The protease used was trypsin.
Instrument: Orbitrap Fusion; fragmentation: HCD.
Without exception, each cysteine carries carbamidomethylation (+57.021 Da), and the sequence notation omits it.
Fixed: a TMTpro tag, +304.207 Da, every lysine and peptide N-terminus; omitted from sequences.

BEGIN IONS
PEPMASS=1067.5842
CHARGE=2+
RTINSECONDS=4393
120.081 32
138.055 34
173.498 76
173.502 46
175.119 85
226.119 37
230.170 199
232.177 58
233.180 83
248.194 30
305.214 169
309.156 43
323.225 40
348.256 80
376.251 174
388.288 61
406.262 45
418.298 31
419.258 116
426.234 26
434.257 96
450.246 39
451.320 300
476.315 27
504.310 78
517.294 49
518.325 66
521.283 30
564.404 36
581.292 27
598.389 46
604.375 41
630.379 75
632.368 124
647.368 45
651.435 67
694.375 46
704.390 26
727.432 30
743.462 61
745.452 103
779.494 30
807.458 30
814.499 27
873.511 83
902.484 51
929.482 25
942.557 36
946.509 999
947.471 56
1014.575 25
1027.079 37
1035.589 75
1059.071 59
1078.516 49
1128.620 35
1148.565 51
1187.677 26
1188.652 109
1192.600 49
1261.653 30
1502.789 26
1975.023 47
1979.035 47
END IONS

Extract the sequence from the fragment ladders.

Precursor m/z = 1067.5842, charge = 2+, neutral mass = 2133.154 Da.

Beginning at water plus a proton (19.018), read the y ions from the C-terminus:
y1 451.320: +432.302 = K(+304.21)
y2 598.389: +147.069 = F
y3 727.432: +129.043 = E
y ion 1014.575: +287.143 = a mass that would fit M + R, or T + W
y ion 1128.620: +114.045 = N
Going from the last y ion to the whole peptide (MH+): 1005.54 = a gap of unknown composition

The b ions, taken from the N-terminus, build up from a proton (1.007):
b1 434.257: +433.250 = E with the terminal +304.21
b2 581.292: +147.035 = M(+15.99)
b3 694.375: +113.083 = L/I
b4 807.458: +113.083 = L/I

Given the precursor mass, the b ion at 807.458 and the y ion at 1128.620 break bonds that are 199.09 apart: a mass that would fit A + Q

Combined: EM(ox)LL[199.09 Da]N[287.143 Da]EFK. These steps give only the mass of each gap. I and L are not distinguished.

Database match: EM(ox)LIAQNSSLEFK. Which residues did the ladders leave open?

The gap of 199.09 is AQ, calculated 199.096.
The gap of 287.143 is SSL, calculated 287.148.
The peptide's calculated mass is 2133.164 Da.

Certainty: very likely
Annotated peaks:
451.320 y1
305.214 whole tag
434.257 b1
1035.589 prec-64^2
630.379 b3-64
743.462 b4-64
1059.071 prec-17^2
517.294 b2-64
598.389 y2
694.375 b3
406.262 a1
1128.620 y7
120.081 imm. F
807.458 b4
727.432 y3
814.499 b5-64
581.292 b2
1014.575 y6
Probably co-isolated: NVEGQDMLYQSLK, 2+, precursor 1067.08. Ions: b2 518.325, y2 564.404, b3 647.368, y3 651.435, b4 704.390, y4 779.494, y5 942.557, b6 947.471, b7 1078.516